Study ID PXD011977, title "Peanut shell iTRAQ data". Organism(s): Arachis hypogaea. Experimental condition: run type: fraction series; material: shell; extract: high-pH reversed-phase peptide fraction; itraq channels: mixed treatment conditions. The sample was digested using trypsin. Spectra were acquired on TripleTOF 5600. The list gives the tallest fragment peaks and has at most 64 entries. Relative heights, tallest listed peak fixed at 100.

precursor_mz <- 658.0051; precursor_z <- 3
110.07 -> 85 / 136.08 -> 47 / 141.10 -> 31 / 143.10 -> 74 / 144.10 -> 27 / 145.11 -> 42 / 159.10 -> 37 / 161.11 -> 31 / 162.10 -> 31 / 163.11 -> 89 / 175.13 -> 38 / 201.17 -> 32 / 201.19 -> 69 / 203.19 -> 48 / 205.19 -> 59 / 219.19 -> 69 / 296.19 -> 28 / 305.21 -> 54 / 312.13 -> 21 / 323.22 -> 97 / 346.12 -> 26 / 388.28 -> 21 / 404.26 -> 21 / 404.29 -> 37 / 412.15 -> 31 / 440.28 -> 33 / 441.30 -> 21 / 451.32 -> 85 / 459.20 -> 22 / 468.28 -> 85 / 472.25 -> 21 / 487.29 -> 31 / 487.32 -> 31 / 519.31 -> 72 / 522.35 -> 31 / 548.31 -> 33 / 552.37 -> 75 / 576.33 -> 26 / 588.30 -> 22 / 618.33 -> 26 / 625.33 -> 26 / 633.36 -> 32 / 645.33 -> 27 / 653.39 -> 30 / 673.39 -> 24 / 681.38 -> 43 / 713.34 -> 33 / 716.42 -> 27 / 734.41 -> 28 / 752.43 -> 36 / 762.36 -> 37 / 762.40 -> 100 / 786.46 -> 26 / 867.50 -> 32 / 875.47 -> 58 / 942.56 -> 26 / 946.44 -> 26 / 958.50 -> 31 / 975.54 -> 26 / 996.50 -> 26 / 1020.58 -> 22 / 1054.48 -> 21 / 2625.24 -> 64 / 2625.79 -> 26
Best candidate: [iTRAQ8plex]-VDGGELTEDAETK[iTRAQ8plex]
Match confidence: confident, 99%
Modifications: an iTRAQ 8-plex tag on the N-terminus and an iTRAQ 8-plex tag on K13
Elemental formula: C69[13C]14H138N20[15N]2O32
Calculated monoisotopic mass: 1971.0258 Da
Share of listed intensity explained: 24%
Cleavages seen: 9 of 12
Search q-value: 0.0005
Neutral mass: 1970.993 Da
Ions assigned:
| m/z | ion |
|---|---|
| 305.21 | intact tag |
| 346.12 | internal-TED |
| 451.32 | y1 |
| 519.31 | b2 |
| 552.37 | y2 |
| 576.33 | b3 |
| 633.36 | b4 |
| 752.43 | y4 |
| 762.40 | b5 |
| 875.47 | b6 |
| 958.50 | b7-H2O |
| 996.50 | y6 |